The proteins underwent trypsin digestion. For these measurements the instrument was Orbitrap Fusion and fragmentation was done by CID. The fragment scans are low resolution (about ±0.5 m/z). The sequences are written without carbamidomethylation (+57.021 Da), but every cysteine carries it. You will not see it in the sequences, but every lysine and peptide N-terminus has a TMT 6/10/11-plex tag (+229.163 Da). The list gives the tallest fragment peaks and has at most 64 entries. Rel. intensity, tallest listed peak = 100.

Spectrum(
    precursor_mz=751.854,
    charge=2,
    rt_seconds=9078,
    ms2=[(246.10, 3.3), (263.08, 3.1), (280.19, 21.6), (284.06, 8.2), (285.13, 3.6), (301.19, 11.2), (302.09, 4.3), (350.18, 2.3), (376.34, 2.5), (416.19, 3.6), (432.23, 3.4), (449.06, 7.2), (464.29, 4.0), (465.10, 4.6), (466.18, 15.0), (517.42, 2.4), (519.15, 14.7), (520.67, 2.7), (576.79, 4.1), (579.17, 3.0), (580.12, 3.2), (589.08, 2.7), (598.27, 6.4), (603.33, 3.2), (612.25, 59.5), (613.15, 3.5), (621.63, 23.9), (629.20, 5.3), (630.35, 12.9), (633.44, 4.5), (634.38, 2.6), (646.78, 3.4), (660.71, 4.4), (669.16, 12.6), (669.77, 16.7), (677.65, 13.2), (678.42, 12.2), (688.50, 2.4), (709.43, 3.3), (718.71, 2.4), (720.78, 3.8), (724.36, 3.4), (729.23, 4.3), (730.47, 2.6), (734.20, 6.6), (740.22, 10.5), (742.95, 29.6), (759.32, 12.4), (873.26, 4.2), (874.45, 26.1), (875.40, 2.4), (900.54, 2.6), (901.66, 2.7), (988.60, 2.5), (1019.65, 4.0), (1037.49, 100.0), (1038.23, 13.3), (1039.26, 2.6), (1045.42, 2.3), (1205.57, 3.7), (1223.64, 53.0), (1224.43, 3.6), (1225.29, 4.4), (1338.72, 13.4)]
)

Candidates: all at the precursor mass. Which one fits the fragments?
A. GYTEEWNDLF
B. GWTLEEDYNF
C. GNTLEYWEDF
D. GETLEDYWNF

D, that is, GETLEDYWNF.

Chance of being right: 99%
Labelled peaks: {"263.08": "y2-NH3+", "280.19": "y2+", "416.19": "b2+", "466.18": "y3+", "612.25": "b4-H2O+ or y4-NH3+", "629.20": "y4+", "630.35": "b4+", "742.95": "precursor-H2O++", "759.32": "b5+", "873.26": "y6+", "874.45": "b6+", "875.40": "b6+ M+1", "1037.49": "b7+", "1205.57": "b8-H2O+", "1223.64": "b8+"}